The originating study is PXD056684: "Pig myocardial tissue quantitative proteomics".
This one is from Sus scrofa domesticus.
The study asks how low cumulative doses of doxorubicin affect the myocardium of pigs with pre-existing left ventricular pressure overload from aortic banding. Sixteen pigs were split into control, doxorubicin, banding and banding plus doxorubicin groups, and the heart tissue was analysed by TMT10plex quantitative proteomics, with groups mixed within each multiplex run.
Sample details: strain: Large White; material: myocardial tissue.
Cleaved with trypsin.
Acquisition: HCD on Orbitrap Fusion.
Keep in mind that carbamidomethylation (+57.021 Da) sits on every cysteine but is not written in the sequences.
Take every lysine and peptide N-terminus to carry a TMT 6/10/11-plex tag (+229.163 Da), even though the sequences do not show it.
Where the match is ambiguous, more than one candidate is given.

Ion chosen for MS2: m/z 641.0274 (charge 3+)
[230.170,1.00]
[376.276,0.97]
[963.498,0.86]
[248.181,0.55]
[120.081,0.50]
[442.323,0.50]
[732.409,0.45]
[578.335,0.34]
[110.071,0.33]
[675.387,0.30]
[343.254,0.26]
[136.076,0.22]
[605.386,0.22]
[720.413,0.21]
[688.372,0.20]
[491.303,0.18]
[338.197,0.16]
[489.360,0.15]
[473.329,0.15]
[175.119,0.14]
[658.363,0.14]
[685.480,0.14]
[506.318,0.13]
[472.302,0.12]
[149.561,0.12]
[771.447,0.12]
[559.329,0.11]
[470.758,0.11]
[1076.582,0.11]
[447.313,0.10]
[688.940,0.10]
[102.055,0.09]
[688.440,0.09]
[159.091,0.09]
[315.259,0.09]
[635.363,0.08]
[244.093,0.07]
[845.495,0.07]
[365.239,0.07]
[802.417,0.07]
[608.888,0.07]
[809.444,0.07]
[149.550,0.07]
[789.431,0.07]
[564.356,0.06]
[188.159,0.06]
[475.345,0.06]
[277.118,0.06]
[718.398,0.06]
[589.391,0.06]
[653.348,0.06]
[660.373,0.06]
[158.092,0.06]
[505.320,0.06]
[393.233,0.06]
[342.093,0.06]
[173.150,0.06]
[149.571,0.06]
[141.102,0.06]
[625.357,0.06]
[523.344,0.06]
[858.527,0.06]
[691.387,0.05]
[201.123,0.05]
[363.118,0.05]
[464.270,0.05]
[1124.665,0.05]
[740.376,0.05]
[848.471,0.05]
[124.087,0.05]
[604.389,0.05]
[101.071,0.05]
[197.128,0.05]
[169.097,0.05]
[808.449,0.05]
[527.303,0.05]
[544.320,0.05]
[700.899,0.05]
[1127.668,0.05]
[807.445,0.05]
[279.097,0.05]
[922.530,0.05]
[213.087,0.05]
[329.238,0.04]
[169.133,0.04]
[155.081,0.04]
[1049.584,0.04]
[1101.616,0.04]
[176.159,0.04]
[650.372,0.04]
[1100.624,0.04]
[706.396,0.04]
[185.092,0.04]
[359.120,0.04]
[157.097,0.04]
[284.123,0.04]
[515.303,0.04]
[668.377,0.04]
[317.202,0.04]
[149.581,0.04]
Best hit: LVYDQDLLGPSDK (prob. 0.99)
Elemental formula: C81[13C]8H143N17[15N]2O27
Theoretical neutral mass: 1920.0610 Da
Error: -0.3 ppm
Backbone bonds with an ion: 12 of 12
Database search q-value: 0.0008
Cleavage: one end was not made by the enzyme
Assignments: 101.071 is Q immonium | 136.076 is Y immonium | 155.081 is int. GP | 157.097 is int. PS-CO | 185.092 is int. PS | 230.170 is intact tag | 244.093 is int. DQ | 279.097 is int. YD | 315.259 is a1 | 338.197 is y4²⁺ | 343.254 is b1 | 359.120 is int. DQD | 376.276 is y1 | 442.323 is b2 | 491.303 is y2 | 578.335 is y3 | 605.386 is b3 | 658.363 is y4-NH3 | 675.387 is y4 | 720.413 is b4 | 732.409 is y5 | 740.376 is y11²⁺ | 845.495 is y6 | 848.471 is b5 | 963.498 is b6 | 1076.582 is b7